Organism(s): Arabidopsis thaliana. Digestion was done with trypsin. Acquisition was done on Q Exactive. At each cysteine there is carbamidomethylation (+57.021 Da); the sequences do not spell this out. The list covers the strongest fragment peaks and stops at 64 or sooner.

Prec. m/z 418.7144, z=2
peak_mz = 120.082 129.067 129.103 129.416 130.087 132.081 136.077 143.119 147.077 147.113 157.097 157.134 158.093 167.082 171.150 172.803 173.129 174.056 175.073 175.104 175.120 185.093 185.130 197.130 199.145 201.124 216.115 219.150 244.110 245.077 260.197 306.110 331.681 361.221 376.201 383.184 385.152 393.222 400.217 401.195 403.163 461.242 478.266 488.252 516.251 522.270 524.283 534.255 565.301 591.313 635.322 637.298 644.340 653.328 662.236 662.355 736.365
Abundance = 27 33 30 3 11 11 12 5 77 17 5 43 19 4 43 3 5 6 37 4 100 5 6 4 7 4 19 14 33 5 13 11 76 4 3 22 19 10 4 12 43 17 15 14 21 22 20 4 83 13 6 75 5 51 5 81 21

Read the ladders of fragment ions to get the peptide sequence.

Neutral precursor mass: 835.414 Da, from m/z 418.7144 at charge 2+.

y ions, from the C-terminus, starting at water plus a proton (19.018):
y1 147.113: +128.095 = K
y2 260.197: +113.084 = L/I
y? 478.266: +218.069 = perhaps A + M(+15.99), or M + S (order unknown)
y? 565.301: +87.035 = S
y? 662.355: +97.054 = P
Step from the last y ion to MH+: 174.07 = possibly S + S

Result: [174.07 Da]PS[218.069 Da]LK, incomplete where a mass is shown. Each L may be isoleucine.

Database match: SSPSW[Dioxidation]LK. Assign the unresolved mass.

Gap 174.07 -> SS (174.064)
Gap 218.069 -> W[Dioxidation] (218.069)
Total: 835.408 Da calculated, 835.414 Da from the precursor.

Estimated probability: 0.90
Annotation:
  129.103 y1-H2O
  130.087 y1-NH3
  147.077 a2
  147.113 y1
  175.073 b2
  260.197 y2
  331.681 y5++
  385.152 internal PSW[Dioxidation]-H2O
  403.163 internal PSW[Dioxidation]
  461.242 y3-NH3
  478.266 y3
  516.251 internal PSW[Dioxidation]L
  565.301 y4
  644.340 y5-H2O
  662.355 y5